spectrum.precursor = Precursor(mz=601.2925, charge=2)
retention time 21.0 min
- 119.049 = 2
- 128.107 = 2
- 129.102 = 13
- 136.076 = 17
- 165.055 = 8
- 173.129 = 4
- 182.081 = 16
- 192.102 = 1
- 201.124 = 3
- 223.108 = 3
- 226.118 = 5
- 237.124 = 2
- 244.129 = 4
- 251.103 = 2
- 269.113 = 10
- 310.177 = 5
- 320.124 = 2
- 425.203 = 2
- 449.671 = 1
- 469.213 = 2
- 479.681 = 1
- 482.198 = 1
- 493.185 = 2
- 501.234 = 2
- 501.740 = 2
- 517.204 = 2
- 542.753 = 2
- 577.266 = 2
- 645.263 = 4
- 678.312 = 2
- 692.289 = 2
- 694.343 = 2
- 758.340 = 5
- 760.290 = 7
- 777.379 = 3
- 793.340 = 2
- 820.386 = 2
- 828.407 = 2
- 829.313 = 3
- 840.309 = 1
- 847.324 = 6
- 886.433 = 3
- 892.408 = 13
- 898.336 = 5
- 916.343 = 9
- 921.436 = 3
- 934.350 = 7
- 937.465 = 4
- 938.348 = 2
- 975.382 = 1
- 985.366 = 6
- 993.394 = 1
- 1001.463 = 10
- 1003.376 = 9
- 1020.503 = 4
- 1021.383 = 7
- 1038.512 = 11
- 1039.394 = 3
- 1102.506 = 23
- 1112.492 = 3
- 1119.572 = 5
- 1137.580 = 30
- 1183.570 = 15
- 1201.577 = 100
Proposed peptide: VTDKSM[Oxidation]VDKY (prob. 99%)
Share of listed intensity explained: 53%
Cleavages seen: 8 of 9
Organism: Homo sapiens
Assignments:
182.081 → y1+
310.177 → y2+
425.203 → y3+
758.340 → y6+
886.433 → y7+
1001.463 → y8+
501.234 → y8++
1102.506 → y9+
201.124 → b2+
678.312 → b6+
777.379 → b7+
892.408 → b8+
1020.503 → b9+
694.343 → y6-CH4SO+
937.465 → y8-CH4SO+
1038.512 → y9-CH4SO+
542.753 → y9-H2O++
828.407 → b8-CH4SO+
173.129 → a2+
1201.577 → parent+
136.076 → imm. Y

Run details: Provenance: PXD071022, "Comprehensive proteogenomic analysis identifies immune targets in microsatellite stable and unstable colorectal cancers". Source species: Homo sapiens. The sample: material: primary tumor tissue (colon); clinical group: colorectal adenocarcinoma; extract: HLA class I peptides (W6/32 immunoprecipitation). The peptides were analyzed without enzymatic digestion. The peptides were measured on Orbitrap Ascend.